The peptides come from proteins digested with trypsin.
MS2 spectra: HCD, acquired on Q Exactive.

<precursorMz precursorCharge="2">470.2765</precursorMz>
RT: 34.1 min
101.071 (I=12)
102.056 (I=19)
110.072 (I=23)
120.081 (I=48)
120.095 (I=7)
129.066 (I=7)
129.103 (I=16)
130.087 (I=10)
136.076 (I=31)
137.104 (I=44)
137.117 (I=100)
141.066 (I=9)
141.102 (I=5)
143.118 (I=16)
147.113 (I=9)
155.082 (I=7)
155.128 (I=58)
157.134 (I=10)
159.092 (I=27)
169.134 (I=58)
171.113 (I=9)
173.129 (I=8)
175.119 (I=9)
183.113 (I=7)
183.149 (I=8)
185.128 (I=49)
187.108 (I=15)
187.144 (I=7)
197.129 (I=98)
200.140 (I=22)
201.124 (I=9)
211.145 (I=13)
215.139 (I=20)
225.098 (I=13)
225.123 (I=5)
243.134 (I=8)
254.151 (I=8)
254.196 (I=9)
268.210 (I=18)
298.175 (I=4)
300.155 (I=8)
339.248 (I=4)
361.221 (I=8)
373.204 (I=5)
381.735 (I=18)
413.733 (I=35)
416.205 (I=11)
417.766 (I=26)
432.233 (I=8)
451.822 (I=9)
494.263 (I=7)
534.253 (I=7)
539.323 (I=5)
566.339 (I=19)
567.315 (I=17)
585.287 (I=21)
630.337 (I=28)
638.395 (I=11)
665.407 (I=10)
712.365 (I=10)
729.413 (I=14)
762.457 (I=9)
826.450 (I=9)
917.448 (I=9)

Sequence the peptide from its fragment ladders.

Converting the precursor at m/z 470.2765 (2+) to neutral mass gives 938.538 Da.

Start at 19.018 (water plus a proton) and follow the y series from the C-terminus:
y1 155.128: +136.110 = K(+8.01)
y3 416.205: +261.077 = a mass that would fit C(+57.02) + T, or M(+15.99) + N
y5 630.337: +214.132 = a mass that would fit L/I + T
y6 729.413: +99.076 = V
y7 826.450: +97.037 = P
What remains between the final y ion and the whole peptide (MH+)? 113.10 = L/I

The b-ion series, read from the N-terminus, with a start of 1.007 (one proton):
b2 211.145: +210.138 = a mass that would fit L/I + P
b? 638.395: +427.250 = a stretch of undetermined residues
Last b ion to whole peptide (MH+, less water): 283.14 = a mass that would fit P + W

The complement of y 416.205 lies 114.05 from b 638.395: N
The complement of y 155.128 lies 147.03 from b 638.395: M(+15.99)

These singly charged ions give only part of the sequence: LPV(214.132 Da)NM(+15.99)K(+8.01). L is written for L/I.

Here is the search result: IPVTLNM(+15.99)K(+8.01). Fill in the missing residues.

TL accounts for the 214.132 gap (calc. 214.132).
Calculated mass 938.535 Da; observed 938.538 Da.

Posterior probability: 0.99
Peak identities: {"155.128": "y1", "416.205": "y3", "630.337": "y5", "729.413": "y6", "826.450": "y7", "413.733": "y7++", "211.145": "b2", "638.395": "b6", "137.117": "y1-H2O", "566.339": "y5-CH4SO", "665.407": "y6-CH4SO", "762.457": "y7-CH4SO", "381.735": "y7-CH4SO++", "183.149": "a2"}